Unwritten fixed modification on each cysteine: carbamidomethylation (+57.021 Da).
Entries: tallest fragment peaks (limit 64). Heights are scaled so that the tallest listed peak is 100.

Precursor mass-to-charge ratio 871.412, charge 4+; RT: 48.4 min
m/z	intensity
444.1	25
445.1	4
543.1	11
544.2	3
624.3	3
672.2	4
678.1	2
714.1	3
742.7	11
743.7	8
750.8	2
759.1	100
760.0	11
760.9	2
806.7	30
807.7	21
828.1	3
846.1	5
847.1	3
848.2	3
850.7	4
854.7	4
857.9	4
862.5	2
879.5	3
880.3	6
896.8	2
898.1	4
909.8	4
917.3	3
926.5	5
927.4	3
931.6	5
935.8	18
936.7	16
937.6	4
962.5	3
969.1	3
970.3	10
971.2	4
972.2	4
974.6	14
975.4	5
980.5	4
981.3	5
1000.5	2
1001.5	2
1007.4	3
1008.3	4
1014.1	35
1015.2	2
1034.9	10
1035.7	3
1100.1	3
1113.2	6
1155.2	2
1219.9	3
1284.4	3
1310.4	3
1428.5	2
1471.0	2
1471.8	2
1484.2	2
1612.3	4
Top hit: AVVEEAVEAKEEAEQPTEEPAAEEASSEVPAEK
Confidence in the match: 0.90
Modifications: none | Molecular formula: C146H232N36O62 | Cleavages seen: 12 of 32 | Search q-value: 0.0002 | Order not shown by the fragments: A1-A9, K10-E12, P16-E18, P20-E24, A25-S26, P30-K33
Fragment annotation:
444.1: y4+
445.1: y4+ 13C
543.1: y5+
544.2: y5+ 13C
672.2: y6+
678.1: b13++
742.7: b14++
759.1: y7+
760.0: y7+ 13C
806.7: b15++
898.1: b9+
917.3: y9+
935.8: y18++
970.3: b18++
1008.3: b10-H2O+
1034.9: b19++
1284.4: b12+

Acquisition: The digest was prepared with trypsin. Ion dissociation was performed by CID. MS2 resolution: low (0.5 m/z tolerance).